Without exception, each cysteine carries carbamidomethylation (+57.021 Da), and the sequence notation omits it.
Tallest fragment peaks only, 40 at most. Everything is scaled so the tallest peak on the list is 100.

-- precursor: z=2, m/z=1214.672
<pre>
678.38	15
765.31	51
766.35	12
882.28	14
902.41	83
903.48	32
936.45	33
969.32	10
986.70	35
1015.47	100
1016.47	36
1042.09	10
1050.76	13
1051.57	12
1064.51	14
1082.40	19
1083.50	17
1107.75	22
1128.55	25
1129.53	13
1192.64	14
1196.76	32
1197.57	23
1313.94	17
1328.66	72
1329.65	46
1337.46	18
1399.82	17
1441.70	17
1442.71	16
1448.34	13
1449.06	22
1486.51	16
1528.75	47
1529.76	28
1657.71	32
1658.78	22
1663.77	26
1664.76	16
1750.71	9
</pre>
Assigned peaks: y6 678.38, y7 765.31, y8 902.41, y9 1015.47, y10 1128.55, y12 1328.66, y13 1441.70, y14 1528.75, y15 1657.71, y19++ 986.70, y21++ 1107.75, b16 1663.77, b17 1750.71, y20-H2O++ 1042.09, b9-H2O 882.28, b10-H2O 969.32, b11-H2O 1082.40, y7 isotope 766.35, y8 isotope 903.48, y9 isotope 1016.47, b11-H2O isotope 1083.50, y10 isotope 1129.53, y12 isotope 1329.65, y13 isotope 1442.71, y14 isotope 1529.76, y15 isotope 1658.78, b16 isotope 1664.76
Ranked matches: {"TLLEGSGLESIISIIHSSLAEPR(+6)": "high"}
PTMs: a heavy SILAC label on R23
Elemental formula: C100[13C]6H180N28O36
Protein's organism: Homo sapiens
Neutral mass: 2427.329 Da
Residues the ladder does not order: T1-L2, L3-E4, G5-L8, I12-S13, S18-R23

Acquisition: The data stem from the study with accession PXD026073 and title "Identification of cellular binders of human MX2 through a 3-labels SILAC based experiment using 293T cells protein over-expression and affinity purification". The sample derives from Homo sapiens. The sample: strain: 293T; material: cell lysate; extract: streptavidin affinity purification. The protease used was trypsin. Measurements were performed with LTQ Orbitrap Velos as the instrument. Fragment tolerance: 0.5 m/z.